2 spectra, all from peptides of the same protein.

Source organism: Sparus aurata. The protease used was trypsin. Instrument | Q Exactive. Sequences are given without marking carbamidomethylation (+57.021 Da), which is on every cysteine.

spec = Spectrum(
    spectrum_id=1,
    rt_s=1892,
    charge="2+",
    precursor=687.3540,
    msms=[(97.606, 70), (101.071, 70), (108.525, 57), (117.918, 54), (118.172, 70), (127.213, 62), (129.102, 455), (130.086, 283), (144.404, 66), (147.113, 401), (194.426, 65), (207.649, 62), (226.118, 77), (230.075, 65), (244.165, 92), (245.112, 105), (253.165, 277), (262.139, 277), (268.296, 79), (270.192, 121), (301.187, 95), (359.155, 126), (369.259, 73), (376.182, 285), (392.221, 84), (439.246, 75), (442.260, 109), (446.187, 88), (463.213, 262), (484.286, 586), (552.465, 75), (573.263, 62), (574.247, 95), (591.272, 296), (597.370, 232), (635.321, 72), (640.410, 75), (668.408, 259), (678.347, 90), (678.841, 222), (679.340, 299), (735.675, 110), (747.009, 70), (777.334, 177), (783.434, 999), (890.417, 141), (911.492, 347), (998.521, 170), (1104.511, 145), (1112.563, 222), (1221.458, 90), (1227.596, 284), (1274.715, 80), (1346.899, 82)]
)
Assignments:
* 147.113 = y1+
* 262.139 = y2+
* 376.182 = y3+
* 463.213 = y4+
* 591.272 = y5+
* 777.334 = y7+
* 890.417 = y8+
* 1104.511 = y10+
* 270.192 = b2+
* 369.259 = b3+
* 484.286 = b4+
* 597.370 = b5+
* 668.408 = b6+
* 783.434 = b7+
* 392.221 = b7++
* 911.492 = b8+
* 998.521 = b9+
* 1112.563 = b10+
* 1227.596 = b11+
* 129.102 = y1-H2O+
* 130.086 = y1-NH3+
* 245.112 = y2-NH3+
* 359.155 = y3-NH3+
* 446.187 = y4-NH3+
* 573.263 = y5-H2O+
* 574.247 = y5-NH3+
* 253.165 = b2-NH3+
* 640.410 = a6+
* 678.347 = precursor-H2O++
* 678.841 = precursor-NH3++
* 230.075 = internal ND
* 101.071 = immonium Q
* 679.340 = precursor-NH3++ 13C
Potential peptides: {"IRVDIADQSNDK": 0.99}

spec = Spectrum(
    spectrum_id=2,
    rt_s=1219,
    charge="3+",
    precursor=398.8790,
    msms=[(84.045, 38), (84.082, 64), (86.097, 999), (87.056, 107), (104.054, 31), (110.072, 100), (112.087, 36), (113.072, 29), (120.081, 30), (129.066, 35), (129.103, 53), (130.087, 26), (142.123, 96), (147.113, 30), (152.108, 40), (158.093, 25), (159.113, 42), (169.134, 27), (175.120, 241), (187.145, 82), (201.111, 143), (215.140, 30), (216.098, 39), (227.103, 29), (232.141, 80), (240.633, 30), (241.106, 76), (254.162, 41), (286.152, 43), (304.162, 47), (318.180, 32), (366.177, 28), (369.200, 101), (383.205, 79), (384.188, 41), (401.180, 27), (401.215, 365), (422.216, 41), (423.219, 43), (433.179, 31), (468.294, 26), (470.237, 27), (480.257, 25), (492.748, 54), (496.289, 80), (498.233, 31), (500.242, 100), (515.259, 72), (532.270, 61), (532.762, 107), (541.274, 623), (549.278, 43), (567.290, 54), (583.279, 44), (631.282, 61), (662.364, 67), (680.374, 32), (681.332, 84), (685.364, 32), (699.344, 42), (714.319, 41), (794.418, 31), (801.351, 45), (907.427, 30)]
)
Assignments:
* 175.120 = y1+
* 304.162 = y2+
* 401.215 = y3+
* 201.111 = y3++
* 515.259 = y4+
* 699.344 = y6+
* 492.748 = y8++
* 541.274 = y9++
* 496.289 = b4+
* 680.374 = b6+
* 794.418 = b7+
* 158.093 = y1-NH3+
* 286.152 = y2-H2O+
* 383.205 = y3-H2O+
* 384.188 = y3-NH3+
* 498.233 = y4-NH3+
* 681.332 = y6-H2O+
* 532.270 = y9-H2O++
* 532.762 = y9-NH3++
* 662.364 = b6-H2O+
* 468.294 = a4+
* 227.103 = internal EP
* 254.162 = internal PR
* 470.237 = internal REPS
* 480.257 = internal PREP
* 567.290 = internal PREPS
* 84.045 = immonium E-H2O
* 86.097 = immonium L/I
* 87.056 = immonium N
* 112.087 = immonium R-NH3
Potential peptides: {"LPREPSNPER": 0.99}

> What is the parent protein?
Eukaryotic translation initiation factor 4B (EIF4B, A0A671XHA2).

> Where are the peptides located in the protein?
LPREPSNPER (128-137), IRVDIADQSNDK (168-179).

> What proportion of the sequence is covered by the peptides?
They cover 22 of 647 residues (3%).